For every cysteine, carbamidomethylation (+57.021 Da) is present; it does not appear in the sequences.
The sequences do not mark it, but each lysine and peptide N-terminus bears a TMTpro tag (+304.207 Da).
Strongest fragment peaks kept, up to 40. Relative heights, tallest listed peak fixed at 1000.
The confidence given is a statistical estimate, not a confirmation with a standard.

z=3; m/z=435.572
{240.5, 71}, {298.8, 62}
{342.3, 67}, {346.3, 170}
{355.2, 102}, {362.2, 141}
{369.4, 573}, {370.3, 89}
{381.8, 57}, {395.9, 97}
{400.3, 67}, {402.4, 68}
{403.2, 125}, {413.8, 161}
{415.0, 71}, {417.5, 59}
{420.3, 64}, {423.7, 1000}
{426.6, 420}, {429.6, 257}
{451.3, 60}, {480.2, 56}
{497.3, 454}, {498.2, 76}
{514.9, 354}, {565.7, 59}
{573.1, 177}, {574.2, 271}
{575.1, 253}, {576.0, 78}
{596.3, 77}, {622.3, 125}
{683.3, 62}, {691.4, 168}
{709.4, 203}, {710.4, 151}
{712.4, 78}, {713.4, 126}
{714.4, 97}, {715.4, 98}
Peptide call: GPYSVQGHR (0.99)
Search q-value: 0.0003
Organism: Homo sapiens
Measured neutral mass: 1303.694 Da
Stretches of unproven order: V5-Q6, G7-R9
Labelled peaks: 298.8 is y5++; 342.3 is y6++; 346.3 is b4-H2O++; 355.2 is b4++; 362.2 is b1+; 369.4 is y3+; 370.3 is y3+ M+1; 395.9 is b5-H2O++; 423.7 is y7++; 429.6 is parent-H2O+++; 480.2 is y4-NH3+; 497.3 is y4+ or b7++; 596.3 is y5+; 622.3 is b3+; 683.3 is y6+; 691.4 is b4-H2O+; 709.4 is b4+

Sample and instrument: The sample originates from Homo sapiens. Sample details: strain: HEK293; material: streptavidin pulldown of cell lysate; extract: biotinylated proteins (BASU proximity labelling, streptavidin enrichment); mixed conditions: ZIKV sfRNA-BoxB or control RNA motif, Zika virus or mock infection. Enzyme used for proteolysis: trypsin. Measured on Q Exactive HF (CID). Expect fragment mass errors of up to 0.5 m/z.